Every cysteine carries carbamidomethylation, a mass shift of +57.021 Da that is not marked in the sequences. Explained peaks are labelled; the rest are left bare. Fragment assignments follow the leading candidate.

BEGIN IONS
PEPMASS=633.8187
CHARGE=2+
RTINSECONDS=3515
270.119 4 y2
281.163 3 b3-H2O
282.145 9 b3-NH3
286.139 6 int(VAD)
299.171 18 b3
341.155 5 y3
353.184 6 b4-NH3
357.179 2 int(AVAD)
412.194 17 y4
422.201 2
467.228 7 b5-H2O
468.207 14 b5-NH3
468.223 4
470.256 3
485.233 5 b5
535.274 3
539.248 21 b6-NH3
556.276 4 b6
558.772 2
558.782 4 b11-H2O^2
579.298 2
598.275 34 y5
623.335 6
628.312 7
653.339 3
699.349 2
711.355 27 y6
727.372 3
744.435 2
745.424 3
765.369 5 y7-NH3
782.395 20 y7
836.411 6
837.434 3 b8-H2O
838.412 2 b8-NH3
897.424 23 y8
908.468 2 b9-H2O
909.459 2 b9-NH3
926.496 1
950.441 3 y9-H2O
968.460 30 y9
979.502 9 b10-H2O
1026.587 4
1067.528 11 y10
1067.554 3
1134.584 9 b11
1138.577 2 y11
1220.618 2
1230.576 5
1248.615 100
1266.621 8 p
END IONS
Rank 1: QAVADALWAAHN (secure, 99%)
Elemental formula: C56H83N17O17
Monoisotopic mass: 1265.6153 Da
Intensity explained: 66%
Residues whose order the peaks leave open: none

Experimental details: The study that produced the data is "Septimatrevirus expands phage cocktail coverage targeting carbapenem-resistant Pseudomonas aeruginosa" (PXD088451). Enzyme: trypsin. Instrument | timsTOF HT.